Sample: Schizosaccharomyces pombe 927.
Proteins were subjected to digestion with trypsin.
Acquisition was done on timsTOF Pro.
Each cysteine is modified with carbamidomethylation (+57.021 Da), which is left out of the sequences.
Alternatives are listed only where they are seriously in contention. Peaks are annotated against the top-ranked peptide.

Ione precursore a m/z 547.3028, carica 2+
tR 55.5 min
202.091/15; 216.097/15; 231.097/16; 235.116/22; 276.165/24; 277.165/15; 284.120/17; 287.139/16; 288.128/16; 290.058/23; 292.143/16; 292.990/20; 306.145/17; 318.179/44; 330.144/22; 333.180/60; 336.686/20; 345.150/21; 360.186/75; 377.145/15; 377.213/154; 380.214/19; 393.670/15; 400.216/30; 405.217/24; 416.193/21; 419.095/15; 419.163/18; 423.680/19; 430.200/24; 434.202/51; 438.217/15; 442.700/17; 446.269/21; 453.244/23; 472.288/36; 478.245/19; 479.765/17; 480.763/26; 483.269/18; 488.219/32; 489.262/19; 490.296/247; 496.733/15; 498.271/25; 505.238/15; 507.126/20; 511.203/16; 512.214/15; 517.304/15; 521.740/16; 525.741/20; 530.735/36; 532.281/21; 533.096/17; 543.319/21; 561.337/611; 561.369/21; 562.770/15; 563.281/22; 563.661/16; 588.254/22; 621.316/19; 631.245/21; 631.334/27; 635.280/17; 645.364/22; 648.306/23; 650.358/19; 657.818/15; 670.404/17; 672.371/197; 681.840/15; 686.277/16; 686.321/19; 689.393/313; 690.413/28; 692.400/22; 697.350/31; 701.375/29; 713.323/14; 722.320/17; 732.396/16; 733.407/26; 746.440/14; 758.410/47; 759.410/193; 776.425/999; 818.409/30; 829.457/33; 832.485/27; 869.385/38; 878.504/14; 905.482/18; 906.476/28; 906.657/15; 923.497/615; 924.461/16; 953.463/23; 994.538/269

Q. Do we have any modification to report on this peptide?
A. No, none.

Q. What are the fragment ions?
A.
| m/z | ion |
|---|---|
| 276.165 | y2+ |
| 377.213 | y3+ |
| 490.296 | y4+ |
| 561.337 | y5+ |
| 689.393 | y6+ |
| 776.425 | y7+ |
| 923.497 | y8+ |
| 994.538 | y9+ |
| 318.179 | b3+ |
| 405.217 | b4+ |
| 360.186 | y3-NH3+ |
| 472.288 | y4-H2O+ |
| 543.319 | y5-H2O+ |
| 672.371 | y6-NH3+ |
| 336.686 | y6-NH3++ |
| 758.410 | y7-H2O+ |
| 759.410 | y7-NH3+ |
| 905.482 | y8-H2O+ |
| 906.476 | y8-NH3+ |
| 453.244 | y8-H2O++ |
| 489.262 | y9-NH3++ |
| 216.097 | internal SQ |
| 306.145 | internal AFS |
| 400.216 | internal SQAL |
| 434.202 | internal AFSQ |

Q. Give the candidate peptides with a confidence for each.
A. VAFSQALTTR [0.99]

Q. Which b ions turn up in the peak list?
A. b3 and b4.

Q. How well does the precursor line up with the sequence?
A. With a calculated m/z of 547.3037, the error comes to -1.6 ppm.

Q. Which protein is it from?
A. CBP3-like protein (cbp3, Q9USK6), residues 163 to 172.

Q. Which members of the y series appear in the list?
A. y2, y3, y4, y5, y6, y7, y8 and y9.